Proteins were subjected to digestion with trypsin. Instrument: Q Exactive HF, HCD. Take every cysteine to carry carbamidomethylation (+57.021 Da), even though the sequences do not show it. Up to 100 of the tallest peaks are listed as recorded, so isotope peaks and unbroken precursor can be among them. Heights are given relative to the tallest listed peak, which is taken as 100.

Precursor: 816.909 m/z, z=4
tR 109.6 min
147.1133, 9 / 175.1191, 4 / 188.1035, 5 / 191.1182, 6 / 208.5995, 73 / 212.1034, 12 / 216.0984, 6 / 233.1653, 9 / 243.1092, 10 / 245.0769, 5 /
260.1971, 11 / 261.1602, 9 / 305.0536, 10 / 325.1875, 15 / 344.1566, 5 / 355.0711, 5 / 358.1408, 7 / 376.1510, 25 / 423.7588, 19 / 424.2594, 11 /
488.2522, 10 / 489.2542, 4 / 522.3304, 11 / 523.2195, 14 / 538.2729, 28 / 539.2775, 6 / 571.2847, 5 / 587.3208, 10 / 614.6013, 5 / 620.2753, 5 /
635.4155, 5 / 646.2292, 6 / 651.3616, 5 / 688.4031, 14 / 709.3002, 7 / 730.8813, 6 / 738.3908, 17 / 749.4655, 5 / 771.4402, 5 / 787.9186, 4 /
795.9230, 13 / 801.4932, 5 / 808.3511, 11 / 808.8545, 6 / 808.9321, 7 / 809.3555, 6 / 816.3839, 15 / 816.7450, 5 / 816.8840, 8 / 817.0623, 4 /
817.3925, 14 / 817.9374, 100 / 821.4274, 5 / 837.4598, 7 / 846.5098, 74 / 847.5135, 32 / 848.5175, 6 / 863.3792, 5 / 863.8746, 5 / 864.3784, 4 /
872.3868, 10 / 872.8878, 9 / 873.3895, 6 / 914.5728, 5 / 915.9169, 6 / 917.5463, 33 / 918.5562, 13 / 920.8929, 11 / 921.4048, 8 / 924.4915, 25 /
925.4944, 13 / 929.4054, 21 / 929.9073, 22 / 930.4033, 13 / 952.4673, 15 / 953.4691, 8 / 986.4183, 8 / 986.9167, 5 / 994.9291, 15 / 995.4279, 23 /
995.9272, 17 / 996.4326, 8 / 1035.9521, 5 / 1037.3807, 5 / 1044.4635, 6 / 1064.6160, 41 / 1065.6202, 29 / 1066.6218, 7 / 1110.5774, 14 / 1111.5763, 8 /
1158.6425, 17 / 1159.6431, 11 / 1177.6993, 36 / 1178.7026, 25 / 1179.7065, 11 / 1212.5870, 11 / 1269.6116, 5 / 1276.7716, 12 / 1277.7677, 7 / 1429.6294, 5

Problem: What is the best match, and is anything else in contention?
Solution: NTQNLLHMPYGCGEQNMVLFAPNIYVLK
Chance of being right: 99%

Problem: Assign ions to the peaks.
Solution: 147.1133 y1, 188.1035 a2, 212.1034 internal-PN, 216.0984 b2, 233.1653 internal-LF-CO, 243.1092 internal-QN, 260.1971 y2, 261.1602 internal-LF, 325.1875 internal-PNI, 344.1566 b3, 423.7588 y7 2+, 424.2594 y7 2+ isotope, 488.2522 internal-PNIY, 489.2542 internal-PNIY isotope, 522.3304 y4, 571.2847 b5, 587.3208 internal-PNIYV, 635.4155 y5, 808.3511 b14 2+, 808.8545 b14 2+ isotope, 809.3555 b14 2+ 2nd isotope, 821.4274 b7, 846.5098 y7, 847.5135 y7 isotope, 848.5175 y7 2nd isotope, 863.3792 b15-H2O 2+, 863.8746 b15-H2O 2+ isotope, 864.3784 b15-H2O 2+ 2nd isotope, 872.3868 b15 2+, 872.8878 b15 2+ isotope, 873.3895 b15 2+ 2nd isotope, 917.5463 y8, 918.5562 y8 isotope, 920.8929 b16-NH3 2+, 929.4054 b16 2+, 929.9073 b16 2+ isotope, 930.4033 b16 2+ 2nd isotope, 952.4673 b8, 953.4691 b8 isotope, 986.4183 b17-NH3 2+, 986.9167 b17-NH3 2+ isotope, 994.9291 b17 2+, 995.4279 b17 2+ isotope, 995.9272 b17 2+ 2nd isotope, 996.4326 b17 2+ 3rd isotope, 1035.9521 b18-NH3 2+, 1044.4635 b18 2+, 1064.6160 y9, 1065.6202 y9 isotope, 1066.6218 y9 2nd isotope, 1177.6993 y10, 1178.7026 y10 isotope, 1179.7065 y10 2nd isotope, 1212.5870 b10, 1269.6116 b11, 1276.7716 y11, 1277.7677 y11 isotope, 1429.6294 b12

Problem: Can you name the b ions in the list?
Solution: b2, b3, b5, b7, b8, b10, b11, b12, b14, b15, b16, b17 and b18.

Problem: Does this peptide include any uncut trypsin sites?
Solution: It has none.

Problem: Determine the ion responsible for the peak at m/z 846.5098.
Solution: The ion at m/z 846.5098 is y7, corresponding to the last 7 residues (PNIYVLK), charge 1+.